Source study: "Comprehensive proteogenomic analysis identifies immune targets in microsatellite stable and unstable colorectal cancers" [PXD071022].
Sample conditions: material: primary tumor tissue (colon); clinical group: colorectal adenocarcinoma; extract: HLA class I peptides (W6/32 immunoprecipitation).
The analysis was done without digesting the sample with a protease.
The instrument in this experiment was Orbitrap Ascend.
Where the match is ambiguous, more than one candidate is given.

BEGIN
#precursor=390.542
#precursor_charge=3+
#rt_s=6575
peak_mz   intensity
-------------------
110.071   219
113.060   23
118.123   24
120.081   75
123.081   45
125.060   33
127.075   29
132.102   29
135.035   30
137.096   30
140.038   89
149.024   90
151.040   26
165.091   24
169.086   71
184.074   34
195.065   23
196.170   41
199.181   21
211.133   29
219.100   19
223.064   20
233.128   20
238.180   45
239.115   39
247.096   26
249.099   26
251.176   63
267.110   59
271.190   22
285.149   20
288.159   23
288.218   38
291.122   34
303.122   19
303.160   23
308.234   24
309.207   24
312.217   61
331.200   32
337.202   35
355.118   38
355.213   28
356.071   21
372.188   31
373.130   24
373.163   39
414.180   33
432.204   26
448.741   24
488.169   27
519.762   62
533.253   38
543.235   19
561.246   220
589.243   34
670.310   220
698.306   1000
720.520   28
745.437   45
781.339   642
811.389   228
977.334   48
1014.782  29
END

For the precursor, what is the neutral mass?
Mass (neutral) 1168.604 Da, computed as (m/z − 1.00728) × 3.

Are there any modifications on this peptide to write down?
No, none.

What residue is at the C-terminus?
Leucine or isoleucine, symbol L/I.

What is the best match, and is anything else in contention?
HEFFHILNL
Match probability: 0.99

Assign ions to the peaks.
132.102	y1
267.110	b2
414.180	b3
561.246	b4
698.306	b5
811.389	b6
519.762	b8++
249.099	b2-H2O
543.235	b4-H2O
239.115	a2
533.253	a4
670.310	a5
432.204	int(FFH)
110.071	imm. H
120.081	imm. F

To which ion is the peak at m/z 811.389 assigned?
What appears at m/z 811.389 is b6, namely the first 6 residues (HEFFHI), charge 1+.

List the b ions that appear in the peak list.
b2, b3, b4, b5, b6 and b8.

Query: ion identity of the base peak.
m/z 698.306 corresponds to b5, i.e. the first 5 residues (HEFFH), charge 1+.